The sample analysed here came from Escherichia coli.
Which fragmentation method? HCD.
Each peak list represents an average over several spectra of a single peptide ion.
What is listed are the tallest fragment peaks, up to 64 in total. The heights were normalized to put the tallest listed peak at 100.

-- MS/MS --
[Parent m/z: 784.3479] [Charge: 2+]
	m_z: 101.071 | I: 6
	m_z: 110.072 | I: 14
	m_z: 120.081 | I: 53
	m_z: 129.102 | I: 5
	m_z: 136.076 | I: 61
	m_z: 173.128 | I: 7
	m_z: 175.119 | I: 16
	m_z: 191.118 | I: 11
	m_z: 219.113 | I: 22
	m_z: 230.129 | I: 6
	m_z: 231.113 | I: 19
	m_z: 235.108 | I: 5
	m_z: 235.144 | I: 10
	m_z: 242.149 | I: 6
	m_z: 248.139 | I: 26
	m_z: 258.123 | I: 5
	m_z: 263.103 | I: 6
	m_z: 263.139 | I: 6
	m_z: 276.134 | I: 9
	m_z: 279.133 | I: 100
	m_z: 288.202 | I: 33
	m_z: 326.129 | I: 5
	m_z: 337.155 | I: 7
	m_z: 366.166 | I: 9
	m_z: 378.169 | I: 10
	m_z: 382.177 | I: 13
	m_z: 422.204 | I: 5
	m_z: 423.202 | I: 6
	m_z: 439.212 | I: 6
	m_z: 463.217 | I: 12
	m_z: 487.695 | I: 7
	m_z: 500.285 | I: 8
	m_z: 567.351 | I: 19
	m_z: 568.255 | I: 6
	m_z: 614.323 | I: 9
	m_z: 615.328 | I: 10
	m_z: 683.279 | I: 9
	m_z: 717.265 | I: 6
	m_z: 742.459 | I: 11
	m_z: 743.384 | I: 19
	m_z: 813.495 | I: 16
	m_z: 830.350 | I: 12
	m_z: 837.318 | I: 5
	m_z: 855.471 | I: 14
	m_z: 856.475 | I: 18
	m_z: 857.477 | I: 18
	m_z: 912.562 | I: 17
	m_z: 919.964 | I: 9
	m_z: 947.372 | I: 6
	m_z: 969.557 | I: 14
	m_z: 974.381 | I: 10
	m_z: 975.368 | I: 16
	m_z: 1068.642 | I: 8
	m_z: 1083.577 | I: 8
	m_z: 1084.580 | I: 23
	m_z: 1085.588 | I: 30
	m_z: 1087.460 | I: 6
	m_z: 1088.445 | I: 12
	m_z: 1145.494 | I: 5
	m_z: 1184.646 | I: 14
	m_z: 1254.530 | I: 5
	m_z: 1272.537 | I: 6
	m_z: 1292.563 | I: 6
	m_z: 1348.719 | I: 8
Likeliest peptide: QFFDEGMHLPSPY
Confidence: 0.90
Mods: none
Chemical formula: C73H98N16O21S
Monoisotopic mass: 1566.6813 Da
Bonds covered: 5 of 12
Order not fixed by the main ion series: Q1-F2, D4-L9, P12-Y13
Interpreted peaks: 101.071 (a1+); 110.072 (H immonium); 120.081 (F immonium); 136.076 (Y immonium); 235.108 (internal-FD-CO); 248.139 (a2+); 258.123 (b2-H2O+); 263.103 (internal-FD); 276.134 (b2+); 279.133 (y2+); 326.129 (internal-GMH); 366.166 (y3+); 423.202 (b3+); 439.212 (internal-GMHL); 463.217 (y4+); 487.695 (b8-H2O++); 837.318 (b7-H2O+); 974.381 (b8-H2O+); 975.368 (b8-NH3+); 1087.460 (b9-H2O+); 1088.445 (b9-NH3+); 1145.494 (y10+); 1272.537 (b11-NH3+); 1292.563 (y11+)